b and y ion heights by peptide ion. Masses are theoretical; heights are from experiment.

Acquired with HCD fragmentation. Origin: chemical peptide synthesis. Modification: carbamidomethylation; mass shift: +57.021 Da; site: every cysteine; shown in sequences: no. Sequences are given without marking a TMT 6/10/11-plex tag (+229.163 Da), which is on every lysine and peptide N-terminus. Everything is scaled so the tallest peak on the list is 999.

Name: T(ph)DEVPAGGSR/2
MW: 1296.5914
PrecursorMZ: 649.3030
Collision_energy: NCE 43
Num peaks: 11
175.119 519 y1
262.151 70 y2
319.172 60 y3
376.194 90 y4
411.184 70 b1
447.231 90 y5
544.284 999 y6
643.352 500 y7
655.254 170 b3
772.395 709 y8
887.422 240 y9

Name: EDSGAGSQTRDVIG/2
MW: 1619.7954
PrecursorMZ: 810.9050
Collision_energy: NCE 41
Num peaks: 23
189.123 130 y2
359.213 480 b1
474.240 999 b2
559.320 100 y5
561.272 150 b3
609.799 160 b10++
618.293 410 b4
660.367 110 y6
667.313 879 b11++
689.330 420 b5
716.847 170 b12++
746.352 400 b6
773.389 90 b13++
788.426 110 y7
833.384 370 b7
875.458 90 y8
932.480 80 y9
961.442 240 b8
1003.517 70 y10
1060.538 160 y11
1062.490 70 b9
1147.570 729 y12
1262.597 170 y13

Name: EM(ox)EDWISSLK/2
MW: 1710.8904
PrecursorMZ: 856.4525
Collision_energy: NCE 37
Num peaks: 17
359.213 587 b1
376.276 872 y1
489.360 333 y2
506.248 32 b2
576.392 460 y3
635.291 32 b3
663.424 999 y4
750.318 317 b4
776.508 365 y5
936.397 174 b5
962.587 714 y6
1049.481 79 b6
1077.614 159 y7
1136.513 48 b7
1206.657 127 y8
1223.545 16 b8
1336.629 16 b9

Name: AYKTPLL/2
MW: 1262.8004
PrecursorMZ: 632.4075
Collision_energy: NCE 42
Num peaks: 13
132.102 20 y1
245.186 120 y2
301.207 999 b1
342.239 220 y3
443.286 120 y4
461.792 979 b4++
464.271 589 b2
510.318 40 b5++
566.860 230 b6++
800.544 110 y5
821.529 100 b3
922.576 50 b4
963.608 110 y6

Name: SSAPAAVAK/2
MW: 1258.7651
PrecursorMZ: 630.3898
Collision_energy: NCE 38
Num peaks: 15
317.202 300 b1
376.276 609 y1
404.234 529 b2
447.313 380 y2
475.271 799 b3
546.381 250 y3
617.418 180 y4
643.361 170 b5
688.456 150 y5
714.398 290 b6
785.508 999 y6
813.467 240 b7
856.545 130 y7
884.504 160 b8
943.577 220 y8

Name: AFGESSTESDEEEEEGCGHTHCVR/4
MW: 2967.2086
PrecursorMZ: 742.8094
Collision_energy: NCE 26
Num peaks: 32
175.119 40 y1
301.207 30 b1
433.706 20 y7++
434.218 30 y3
448.276 50 b2
505.297 70 b3
542.232 100 y9++
571.277 30 y4
606.753 80 y10++
615.237 20 y15+++
634.340 310 b4
644.248 50 y16+++
671.275 170 y11++
687.262 30 y17+++
720.945 50 y18+++
721.372 240 b5
735.796 320 y12++
800.317 320 y13++
808.404 230 b6
864.839 300 y14++
866.405 20 y7
909.452 150 b7
922.352 400 y15++
965.868 999 y16++
1026.436 20 y8
1030.389 380 y17++
1038.494 120 b8
1080.913 140 y18++
1083.457 40 y9
1124.429 50 y19++
1125.526 30 b9
1240.553 20 b10

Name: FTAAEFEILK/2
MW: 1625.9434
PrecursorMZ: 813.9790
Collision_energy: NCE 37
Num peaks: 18
376.276 929 y1
377.239 619 b1
478.286 470 b2
489.360 669 y2
549.323 519 b3
602.444 440 y3
620.361 450 b4
731.486 250 y4
749.403 819 b5
878.555 390 y5
896.472 380 b6
1007.597 230 y6
1025.514 999 b7
1078.635 280 y7
1138.598 470 b8
1149.672 230 y8
1250.719 310 y9
1251.682 320 b9

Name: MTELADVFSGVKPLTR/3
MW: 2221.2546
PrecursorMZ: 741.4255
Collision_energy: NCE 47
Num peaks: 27
175.119 500 y1
276.167 90 y2
361.211 430 b1
389.251 30 y3
422.284 30 y5++
462.258 290 b2
471.819 20 y6++
486.303 420 y4
500.329 40 y7++
543.845 40 y8++
591.301 999 b3
617.379 50 y9++
666.914 50 y10++
704.385 440 b4
775.422 180 b5
843.561 70 y5
890.449 819 b6
942.630 20 y6
989.518 90 b7
999.651 70 y7
1086.683 140 y8
1136.586 20 b8
1233.752 100 y9
1280.639 20 b10
1332.820 50 y10
1447.847 30 y11
1518.884 30 y12